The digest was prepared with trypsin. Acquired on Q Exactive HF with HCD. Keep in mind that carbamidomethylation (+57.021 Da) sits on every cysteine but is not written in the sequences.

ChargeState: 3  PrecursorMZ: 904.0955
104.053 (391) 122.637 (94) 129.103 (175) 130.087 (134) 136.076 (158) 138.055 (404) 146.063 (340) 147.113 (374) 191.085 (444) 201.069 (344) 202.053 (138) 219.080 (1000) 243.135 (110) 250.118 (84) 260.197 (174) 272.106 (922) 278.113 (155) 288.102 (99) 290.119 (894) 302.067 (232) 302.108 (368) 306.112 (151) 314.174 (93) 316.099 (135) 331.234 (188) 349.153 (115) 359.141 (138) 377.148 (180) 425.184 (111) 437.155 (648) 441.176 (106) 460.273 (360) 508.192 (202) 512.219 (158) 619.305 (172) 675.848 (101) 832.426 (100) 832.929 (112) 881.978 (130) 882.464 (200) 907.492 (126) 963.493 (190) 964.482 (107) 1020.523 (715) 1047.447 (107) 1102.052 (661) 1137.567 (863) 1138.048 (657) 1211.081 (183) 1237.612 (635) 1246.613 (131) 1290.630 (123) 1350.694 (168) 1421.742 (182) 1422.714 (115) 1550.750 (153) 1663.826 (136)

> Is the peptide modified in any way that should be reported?
Yes. Modification(s): oxidation on M4.

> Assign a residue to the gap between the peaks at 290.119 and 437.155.
That is a gap of 147.036, so it matches methionine (M) with oxidation (residue mass 147.035).

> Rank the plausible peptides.
MSAM(+15.99)AYNYVLEALSENGKFDEALK
Est. probability: 0.99
Next best: nothing close

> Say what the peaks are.
147.113 y1, 260.197 y2, 331.234 y3, 460.273 y4, 907.492 y8, 1237.612 y11, 619.305 y11++, 1350.694 y12, 675.848 y12++, 1421.742 y13, 1550.750 y14, 1663.826 y15, 832.426 y15++, 881.978 y16++, 963.493 y17++, 1020.523 y18++, 1102.052 y19++, 1137.567 y20++, 1211.081 y21++, 1246.613 y22++, 219.080 b2, 290.119 b3, 437.155 b4, 508.192 b5, 1047.447 b9, 129.103 y1-H2O, 130.087 y1-NH3, 201.069 b2-H2O, 272.106 b3-H2O, 191.085 a2, 243.135 int LE, 250.118 int YN-CO, 278.113 int YN, 288.102 int SAM(+15.99)-H2O, 306.112 int SAM(+15.99), 314.174 int LEA, 349.153 int AYN, 377.148 int SAM(+15.99)A, 441.176 int YNY, 104.053 imm. M, 136.076 imm. Y, 832.929 y15++ isotope

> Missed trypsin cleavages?
Count: 1. Location: after K18.

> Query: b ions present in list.
b2, b3, b4, b5 and b9.